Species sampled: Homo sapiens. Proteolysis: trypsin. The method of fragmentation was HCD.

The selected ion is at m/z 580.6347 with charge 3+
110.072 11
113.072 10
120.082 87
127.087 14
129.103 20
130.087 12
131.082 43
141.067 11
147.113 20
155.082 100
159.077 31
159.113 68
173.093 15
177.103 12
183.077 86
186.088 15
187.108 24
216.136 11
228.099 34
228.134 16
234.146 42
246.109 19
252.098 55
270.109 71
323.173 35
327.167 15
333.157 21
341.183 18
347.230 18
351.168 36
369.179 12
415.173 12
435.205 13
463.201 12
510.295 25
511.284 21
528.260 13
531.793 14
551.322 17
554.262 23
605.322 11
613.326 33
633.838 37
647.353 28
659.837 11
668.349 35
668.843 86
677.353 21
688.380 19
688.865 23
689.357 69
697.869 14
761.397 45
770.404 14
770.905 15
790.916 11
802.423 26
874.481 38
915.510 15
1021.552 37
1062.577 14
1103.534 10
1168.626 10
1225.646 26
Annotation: 110.07 (imm(H)), 120.08 (imm(F)), 129.10 (y1-H2O), 130.09 (y1-NH3), 131.08 (internal-AS-CO), 141.07 (internal-AS-H2O), 147.11 (y1), 159.08 (internal-AS), 159.11 (internal-SV-CO), 173.09 (a2), 183.08 (b2-H2O), 186.09 (internal-QG), 187.11 (internal-SV), 216.14 (y2-H2O), 228.13 (internal-VQ), 234.15 (y2), 270.11 (b3-H2O), 333.16 (internal-QGF), 347.23 (y3), 369.18 (b4-H2O), 415.17 (internal-NHY), 510.30 (y4), 511.28 (y8^2), 528.26 (internal-LNHY), 554.26 (b6-H2O), 613.33 (y10^2), 647.35 (y5), 668.35 (y11-H2O^2), 668.84 (y11-NH3^2), 677.35 (y11^2), 761.40 (y6), 770.40 (y13^2), 770.91 (y13^2 13C), 874.48 (y7), 1021.55 (y8), 1168.63 (y9), 1225.65 (y10)
Peptide matches: {"(+42.01)-SASVQGFFLNHYLSK": "very high, 99%"}
Modified residues: acetylation on the N-terminus
Molecular formula: C81H118N20O23
Calculated monoisotopic mass: 1738.8679 Da
Share of listed intensity explained: 63%
Precursor neutral mass: 1738.882 Da